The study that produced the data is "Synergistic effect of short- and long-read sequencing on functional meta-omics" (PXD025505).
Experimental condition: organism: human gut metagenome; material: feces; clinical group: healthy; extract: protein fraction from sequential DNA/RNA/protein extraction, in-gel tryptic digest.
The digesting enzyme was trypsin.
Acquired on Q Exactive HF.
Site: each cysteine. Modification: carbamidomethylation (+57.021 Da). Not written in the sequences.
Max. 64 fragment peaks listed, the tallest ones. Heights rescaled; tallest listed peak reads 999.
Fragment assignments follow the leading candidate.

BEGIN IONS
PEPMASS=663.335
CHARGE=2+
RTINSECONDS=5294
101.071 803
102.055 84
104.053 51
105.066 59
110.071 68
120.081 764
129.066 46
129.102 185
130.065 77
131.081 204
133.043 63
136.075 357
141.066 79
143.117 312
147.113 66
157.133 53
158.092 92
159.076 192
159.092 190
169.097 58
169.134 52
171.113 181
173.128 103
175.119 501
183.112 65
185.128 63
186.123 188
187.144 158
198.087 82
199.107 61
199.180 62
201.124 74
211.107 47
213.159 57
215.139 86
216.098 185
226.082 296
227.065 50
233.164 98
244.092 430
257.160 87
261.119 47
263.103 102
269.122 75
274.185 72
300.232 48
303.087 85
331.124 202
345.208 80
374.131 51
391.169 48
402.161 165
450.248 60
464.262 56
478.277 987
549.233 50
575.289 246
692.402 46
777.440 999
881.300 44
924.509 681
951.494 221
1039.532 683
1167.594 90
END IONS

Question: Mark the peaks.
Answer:
175.119	y1 +R
274.185	y2 +V
478.277	y4 +GF
777.440	y6 +LW
924.509	y7 +F
1039.532	y8 +D
1167.594	y9 +Q
159.076	b2 +AS
402.161	b4 +QD
549.233	b5 +F
158.092	y1-17
257.160	y2-17
575.289	y9-18^2
141.066	b2-18
269.122	b3-18
131.081	a2
198.087	internal-SQ-18
216.098	internal-SQ
244.092	internal-QD
263.103	internal-DF
331.124	internal-SQD
101.071	imm. Q
120.081	imm. F
159.092	imm. W

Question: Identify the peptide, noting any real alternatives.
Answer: ASQDFLWGFVR
Confidence: confident, 99%

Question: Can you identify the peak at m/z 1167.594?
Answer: The peak at m/z 1167.594 belongs to y9, i.e. the last 9 residues (QDFLWGFVR), charge 1+.

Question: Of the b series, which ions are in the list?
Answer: b2, b4 and b5.